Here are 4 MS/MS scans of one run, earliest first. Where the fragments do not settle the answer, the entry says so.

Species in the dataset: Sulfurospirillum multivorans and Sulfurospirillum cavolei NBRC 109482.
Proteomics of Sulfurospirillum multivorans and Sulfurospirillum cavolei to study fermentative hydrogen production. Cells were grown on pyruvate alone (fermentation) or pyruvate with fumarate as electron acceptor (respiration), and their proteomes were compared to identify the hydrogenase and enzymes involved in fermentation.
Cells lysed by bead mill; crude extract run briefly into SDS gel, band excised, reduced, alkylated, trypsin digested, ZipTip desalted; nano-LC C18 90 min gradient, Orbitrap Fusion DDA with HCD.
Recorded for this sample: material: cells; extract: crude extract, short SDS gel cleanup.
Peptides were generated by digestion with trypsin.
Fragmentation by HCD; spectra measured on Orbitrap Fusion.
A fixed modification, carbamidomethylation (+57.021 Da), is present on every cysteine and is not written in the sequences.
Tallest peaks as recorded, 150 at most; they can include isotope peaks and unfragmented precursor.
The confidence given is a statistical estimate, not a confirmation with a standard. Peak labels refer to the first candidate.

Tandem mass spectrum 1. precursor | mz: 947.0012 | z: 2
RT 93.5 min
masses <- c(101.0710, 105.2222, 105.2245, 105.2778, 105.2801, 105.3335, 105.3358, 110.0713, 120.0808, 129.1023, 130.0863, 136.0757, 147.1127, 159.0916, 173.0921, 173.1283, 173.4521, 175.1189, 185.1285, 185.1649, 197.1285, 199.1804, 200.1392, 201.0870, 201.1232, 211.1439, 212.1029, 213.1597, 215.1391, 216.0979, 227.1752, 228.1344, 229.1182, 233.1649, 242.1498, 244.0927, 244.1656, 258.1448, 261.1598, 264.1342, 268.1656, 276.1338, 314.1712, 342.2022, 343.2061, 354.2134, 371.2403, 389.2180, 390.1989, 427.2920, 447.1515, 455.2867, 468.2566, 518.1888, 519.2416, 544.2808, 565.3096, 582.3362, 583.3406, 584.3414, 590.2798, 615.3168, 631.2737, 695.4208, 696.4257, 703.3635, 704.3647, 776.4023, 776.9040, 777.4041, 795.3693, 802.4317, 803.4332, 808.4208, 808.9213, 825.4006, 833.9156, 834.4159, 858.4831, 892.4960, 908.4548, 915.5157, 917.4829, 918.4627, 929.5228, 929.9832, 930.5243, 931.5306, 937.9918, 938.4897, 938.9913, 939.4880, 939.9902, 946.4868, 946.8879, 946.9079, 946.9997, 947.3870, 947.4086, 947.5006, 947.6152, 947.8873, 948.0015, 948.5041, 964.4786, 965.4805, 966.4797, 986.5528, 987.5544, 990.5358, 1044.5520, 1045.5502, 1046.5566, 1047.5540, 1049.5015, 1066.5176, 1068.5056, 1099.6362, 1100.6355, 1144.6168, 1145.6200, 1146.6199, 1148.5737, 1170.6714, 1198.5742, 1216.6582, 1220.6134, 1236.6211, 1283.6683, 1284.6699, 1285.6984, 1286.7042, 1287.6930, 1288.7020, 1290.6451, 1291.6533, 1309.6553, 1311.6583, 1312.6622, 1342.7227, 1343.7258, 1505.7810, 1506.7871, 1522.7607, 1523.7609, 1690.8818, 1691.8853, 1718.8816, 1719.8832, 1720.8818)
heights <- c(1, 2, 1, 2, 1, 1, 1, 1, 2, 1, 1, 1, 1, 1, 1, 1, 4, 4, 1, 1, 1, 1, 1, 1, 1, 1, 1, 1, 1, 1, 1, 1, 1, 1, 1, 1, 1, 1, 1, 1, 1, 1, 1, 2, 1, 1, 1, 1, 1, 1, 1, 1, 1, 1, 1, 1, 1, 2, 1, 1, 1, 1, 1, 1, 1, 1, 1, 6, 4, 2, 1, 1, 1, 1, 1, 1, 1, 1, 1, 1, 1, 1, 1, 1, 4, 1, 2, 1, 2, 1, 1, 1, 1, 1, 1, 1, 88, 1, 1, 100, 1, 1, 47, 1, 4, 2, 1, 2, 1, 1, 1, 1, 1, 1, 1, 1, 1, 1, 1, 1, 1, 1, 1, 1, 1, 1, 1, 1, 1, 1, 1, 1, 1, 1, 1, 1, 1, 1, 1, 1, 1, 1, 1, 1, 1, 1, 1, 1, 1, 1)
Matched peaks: none made
Assignment: not identified

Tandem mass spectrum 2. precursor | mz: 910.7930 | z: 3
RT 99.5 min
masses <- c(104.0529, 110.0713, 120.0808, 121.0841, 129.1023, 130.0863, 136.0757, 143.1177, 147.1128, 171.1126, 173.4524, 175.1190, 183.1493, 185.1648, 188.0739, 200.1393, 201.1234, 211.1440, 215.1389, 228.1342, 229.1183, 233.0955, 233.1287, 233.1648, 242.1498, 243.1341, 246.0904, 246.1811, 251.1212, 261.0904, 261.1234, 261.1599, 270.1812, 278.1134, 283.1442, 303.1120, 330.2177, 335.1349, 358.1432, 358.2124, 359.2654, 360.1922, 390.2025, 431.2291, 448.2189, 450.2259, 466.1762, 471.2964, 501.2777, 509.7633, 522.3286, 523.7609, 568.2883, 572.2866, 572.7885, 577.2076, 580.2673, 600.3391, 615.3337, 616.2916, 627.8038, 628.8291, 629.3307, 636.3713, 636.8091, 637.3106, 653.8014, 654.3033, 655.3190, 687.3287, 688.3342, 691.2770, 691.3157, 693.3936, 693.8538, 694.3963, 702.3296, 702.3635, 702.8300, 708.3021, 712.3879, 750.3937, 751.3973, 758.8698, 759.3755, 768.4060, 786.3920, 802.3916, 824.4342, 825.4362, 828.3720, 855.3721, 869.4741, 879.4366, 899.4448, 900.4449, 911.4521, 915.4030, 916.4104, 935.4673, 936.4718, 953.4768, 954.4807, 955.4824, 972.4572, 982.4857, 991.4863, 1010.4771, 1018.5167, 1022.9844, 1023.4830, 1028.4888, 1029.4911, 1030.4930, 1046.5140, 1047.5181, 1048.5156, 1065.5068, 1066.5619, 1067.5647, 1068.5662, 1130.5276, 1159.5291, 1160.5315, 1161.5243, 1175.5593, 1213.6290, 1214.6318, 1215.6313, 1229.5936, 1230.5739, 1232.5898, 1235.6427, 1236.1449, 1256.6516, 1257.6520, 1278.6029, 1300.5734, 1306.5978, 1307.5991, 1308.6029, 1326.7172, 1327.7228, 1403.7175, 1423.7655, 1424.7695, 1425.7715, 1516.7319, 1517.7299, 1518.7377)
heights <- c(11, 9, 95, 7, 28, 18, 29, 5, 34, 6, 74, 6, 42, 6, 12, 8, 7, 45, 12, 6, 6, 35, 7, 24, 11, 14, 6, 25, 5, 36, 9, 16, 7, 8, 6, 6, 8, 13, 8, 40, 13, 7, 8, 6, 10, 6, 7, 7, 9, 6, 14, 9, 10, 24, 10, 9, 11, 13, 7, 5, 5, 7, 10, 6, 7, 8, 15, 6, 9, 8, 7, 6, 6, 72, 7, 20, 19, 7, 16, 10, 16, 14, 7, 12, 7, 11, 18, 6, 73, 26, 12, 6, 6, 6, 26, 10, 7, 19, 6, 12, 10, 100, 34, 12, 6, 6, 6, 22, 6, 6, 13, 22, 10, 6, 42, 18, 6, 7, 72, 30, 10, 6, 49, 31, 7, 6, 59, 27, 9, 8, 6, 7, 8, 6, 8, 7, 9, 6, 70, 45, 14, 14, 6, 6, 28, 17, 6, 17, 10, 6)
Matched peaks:
ion	m/z
imm(M)	104.0529
imm(H)	110.0713
imm(F)	120.0808
imm(F) isotope	121.0841
y1-H2O	129.1023
y1-NH3	130.0863
imm(Y)	136.0757
int. VA-CO	143.1177
y1	147.1128
int. VA	171.1126
int. PL-CO	183.1493
int. SI	201.1234
int. PL	211.1440
int. LE-CO	215.1389
a2	233.0955
int. PY-CO	233.1287
int. LF-CO	233.1648
int. LE	243.1341
y2	246.1811
b2	261.0904
int. PY	261.1234
int. LF	261.1599
int. NY	278.1134
int. MGN	303.1120
int. GNY	335.1349
b3	358.1432
int. FPL	358.2124
y3	359.2654
int. PYV	360.1922
int. FLE	390.2025
int. PYVA	431.2291
int. GNYI	448.2189
int. MGNY	466.1762
int. PLFL	471.2964
y4	522.3286
int. PYVAH	568.2883
b10^2	580.2673
int. PLFLE	600.3391
y5	636.3713
b11^2	653.8014
b11^2 isotope	654.3033
int. PYVAHS	655.3190
b6	691.3157
y6	693.3936
y6 isotope	694.3963
b12^2	702.3296
b12^2 isotope	702.8300
y12^2	712.3879
b13^2	758.8698
b13^2 isotope	759.3755
y7	824.4342
y7 isotope	825.4362
b7	828.3720
b8	915.4030
b8 isotope	916.4104
y8-H2O	935.4673
y8-H2O isotope	936.4718
y8	953.4768
y8 isotope	954.4807
y8 2nd isotope	955.4824
b9-H2O	1010.4771
b9	1028.4888
b9 isotope	1029.4911
b9 2nd isotope	1030.4930
y9	1066.5619
y9 isotope	1067.5647
y9 2nd isotope	1068.5662
b10	1159.5291
b10 isotope	1160.5315
y10	1213.6290
y10 isotope	1214.6318
y10 2nd isotope	1215.6313
a11	1278.6029
b11	1306.5978
b11 isotope	1307.5991
b11 2nd isotope	1308.6029
y11	1326.7172
y11 isotope	1327.7228
y12	1423.7655
y12 isotope	1424.7695
y12 2nd isotope	1425.7715
b13	1516.7319
b13 isotope	1517.7299
b13 2nd isotope	1518.7377
Assignment: MEPYVAHSIMFPLFLEMGNYIVK picked at isotope +1 [99%]

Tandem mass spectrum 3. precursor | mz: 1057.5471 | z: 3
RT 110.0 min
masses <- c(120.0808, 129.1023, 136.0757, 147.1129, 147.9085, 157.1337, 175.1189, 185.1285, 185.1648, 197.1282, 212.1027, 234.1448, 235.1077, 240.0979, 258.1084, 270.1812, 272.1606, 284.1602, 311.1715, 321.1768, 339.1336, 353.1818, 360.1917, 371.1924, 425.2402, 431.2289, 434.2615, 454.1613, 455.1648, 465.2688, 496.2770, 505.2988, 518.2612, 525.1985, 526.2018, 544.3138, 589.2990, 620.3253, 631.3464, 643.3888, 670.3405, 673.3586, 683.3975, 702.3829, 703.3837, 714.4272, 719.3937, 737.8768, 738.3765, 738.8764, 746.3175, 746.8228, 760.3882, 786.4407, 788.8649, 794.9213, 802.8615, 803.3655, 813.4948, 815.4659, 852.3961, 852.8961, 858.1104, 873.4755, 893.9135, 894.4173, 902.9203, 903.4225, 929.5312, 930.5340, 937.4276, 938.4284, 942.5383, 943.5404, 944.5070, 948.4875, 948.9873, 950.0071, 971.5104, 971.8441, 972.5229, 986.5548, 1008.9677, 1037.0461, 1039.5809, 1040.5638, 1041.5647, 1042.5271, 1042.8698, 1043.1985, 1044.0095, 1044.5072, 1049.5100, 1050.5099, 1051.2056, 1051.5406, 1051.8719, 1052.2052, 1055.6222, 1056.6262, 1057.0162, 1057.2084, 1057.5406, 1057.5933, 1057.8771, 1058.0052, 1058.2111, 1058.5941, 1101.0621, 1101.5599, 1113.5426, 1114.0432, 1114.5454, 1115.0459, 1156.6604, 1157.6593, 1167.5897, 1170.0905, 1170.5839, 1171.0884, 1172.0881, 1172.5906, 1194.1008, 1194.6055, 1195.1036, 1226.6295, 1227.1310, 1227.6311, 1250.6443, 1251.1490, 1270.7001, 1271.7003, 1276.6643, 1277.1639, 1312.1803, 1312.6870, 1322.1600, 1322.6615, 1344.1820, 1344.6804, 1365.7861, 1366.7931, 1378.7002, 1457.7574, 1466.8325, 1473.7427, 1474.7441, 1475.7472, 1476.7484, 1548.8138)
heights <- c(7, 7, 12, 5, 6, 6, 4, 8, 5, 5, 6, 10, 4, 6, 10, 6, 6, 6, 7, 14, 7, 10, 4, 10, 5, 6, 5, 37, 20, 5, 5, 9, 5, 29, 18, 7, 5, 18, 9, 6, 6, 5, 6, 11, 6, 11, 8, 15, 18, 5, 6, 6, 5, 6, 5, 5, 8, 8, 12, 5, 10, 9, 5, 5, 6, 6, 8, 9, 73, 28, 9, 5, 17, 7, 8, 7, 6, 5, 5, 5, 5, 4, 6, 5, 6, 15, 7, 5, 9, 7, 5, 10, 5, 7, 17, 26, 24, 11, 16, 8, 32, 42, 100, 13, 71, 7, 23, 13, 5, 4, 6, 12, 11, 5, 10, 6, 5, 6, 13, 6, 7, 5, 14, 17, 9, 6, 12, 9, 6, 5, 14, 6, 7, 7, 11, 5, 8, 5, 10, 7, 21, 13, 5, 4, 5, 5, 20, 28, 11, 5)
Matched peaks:
ion	m/z
imm(F)	120.0808
y1-H2O	129.1023
imm(Y)	136.0757
y1	147.1129
a2	157.1337
b2	185.1285
y2	234.1448
b3	272.1606
int. SPV	284.1602
y3	321.1768
int. PVY	360.1917
int. PLVD	425.2402
int. PVYA	431.2289
y4	434.2615
y9^2	465.2688
int. PLVDA	496.2770
y5	505.2988
int. PVYAI	544.3138
y6	620.3253
b6	631.3464
int. PVYAIE	673.3586
b7	702.3829
b7 isotope	703.3837
y7	719.3937
y14-NH3^2	737.8768
y14-NH3^2 isotope	738.3765
y14-NH3^2 2nd isotope	738.8764
b8	815.4659
y9	929.5312
y9 isotope	930.5340
b9	944.5070
b10-H2O	1039.5809
y10-NH3	1040.5638
y10-NH3 isotope	1041.5647
y11	1156.6604
y11 isotope	1157.6593
y23-NH3^2	1226.6295
y23-NH3^2 isotope	1227.1310
y23-NH3^2 2nd isotope	1227.6311
y14-NH3	1474.7441
y14-NH3 isotope	1475.7472
y14-NH3 2nd isotope	1476.7484
Assignment: AISPVYAIELLGTM(+15.99)FGGYN(+0.98)VQPLVDALSSK [60%]; alternatively AISPVYAIELLGTM(+15.99)FGGYNVQPLVDALSSK picked at isotope +1 [30%]
The 1 Da shift has two readings: isotope or deamidation.

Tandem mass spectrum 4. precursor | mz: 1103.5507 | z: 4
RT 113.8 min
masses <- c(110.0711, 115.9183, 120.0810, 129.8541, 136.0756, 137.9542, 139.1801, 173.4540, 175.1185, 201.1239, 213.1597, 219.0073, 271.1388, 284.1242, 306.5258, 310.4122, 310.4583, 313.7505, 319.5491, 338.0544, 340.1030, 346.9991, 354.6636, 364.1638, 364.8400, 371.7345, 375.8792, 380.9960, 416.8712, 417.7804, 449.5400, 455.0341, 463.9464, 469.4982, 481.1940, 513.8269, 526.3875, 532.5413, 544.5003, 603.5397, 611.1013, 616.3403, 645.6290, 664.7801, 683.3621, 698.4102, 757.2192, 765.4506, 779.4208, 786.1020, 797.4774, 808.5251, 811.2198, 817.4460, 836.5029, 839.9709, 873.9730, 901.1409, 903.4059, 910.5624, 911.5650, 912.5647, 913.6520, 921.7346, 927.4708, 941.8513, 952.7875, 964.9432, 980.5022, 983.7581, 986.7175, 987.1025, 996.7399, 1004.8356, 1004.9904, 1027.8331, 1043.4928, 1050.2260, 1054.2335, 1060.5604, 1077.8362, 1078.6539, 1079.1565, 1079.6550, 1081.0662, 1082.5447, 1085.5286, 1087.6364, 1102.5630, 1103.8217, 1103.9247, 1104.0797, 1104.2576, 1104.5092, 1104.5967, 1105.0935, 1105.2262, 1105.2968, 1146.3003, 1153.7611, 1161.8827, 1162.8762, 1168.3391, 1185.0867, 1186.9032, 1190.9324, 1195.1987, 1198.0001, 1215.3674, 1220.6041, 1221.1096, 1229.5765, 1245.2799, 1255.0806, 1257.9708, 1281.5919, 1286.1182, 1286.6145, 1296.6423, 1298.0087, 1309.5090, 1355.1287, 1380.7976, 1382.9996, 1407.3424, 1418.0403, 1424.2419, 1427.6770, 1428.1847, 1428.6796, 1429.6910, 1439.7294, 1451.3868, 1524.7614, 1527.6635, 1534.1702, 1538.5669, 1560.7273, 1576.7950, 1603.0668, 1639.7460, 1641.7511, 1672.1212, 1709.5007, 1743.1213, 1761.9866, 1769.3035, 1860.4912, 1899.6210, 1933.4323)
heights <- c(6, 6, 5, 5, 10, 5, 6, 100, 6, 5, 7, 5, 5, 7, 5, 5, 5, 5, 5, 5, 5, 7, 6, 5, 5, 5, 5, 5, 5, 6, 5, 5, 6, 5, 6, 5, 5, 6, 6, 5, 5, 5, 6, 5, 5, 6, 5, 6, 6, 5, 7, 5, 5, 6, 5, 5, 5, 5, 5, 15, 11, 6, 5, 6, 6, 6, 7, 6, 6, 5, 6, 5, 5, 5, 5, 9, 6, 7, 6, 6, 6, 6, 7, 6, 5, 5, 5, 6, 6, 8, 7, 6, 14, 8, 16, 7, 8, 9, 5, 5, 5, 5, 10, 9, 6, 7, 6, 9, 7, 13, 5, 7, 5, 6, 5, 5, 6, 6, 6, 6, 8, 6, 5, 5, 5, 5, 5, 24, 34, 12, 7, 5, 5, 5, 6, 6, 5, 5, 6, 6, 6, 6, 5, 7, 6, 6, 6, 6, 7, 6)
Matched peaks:
ion	m/z
imm(H)	110.0711
imm(F)	120.0810
imm(Y)	136.0756
b6	698.4102
b14^2	779.4208
b7	797.4774
b8	910.5624
b8 isotope	911.5650
b8 2nd isotope	912.5647
b10	1078.6539
b10 isotope	1079.6550
y21^2	1185.0867
y22^2	1220.6041
y22^2 isotope	1221.1096
y23^2	1286.1182
y23^2 isotope	1286.6145
y26^2	1427.6770
y26^2 isotope	1428.1847
y26^2 2nd isotope	1428.6796
Assignment: VKVELEVLPAYMNAPDAMADDAIEIHPGTPNVYFTN(+0.98)HISK [25%]; alternatively VKVELEVLPAYMNAPDAMADDAIEIHPGTPN(+0.98)VYFTNHISK [25%]
Too few site-determining ions to place the modification firmly.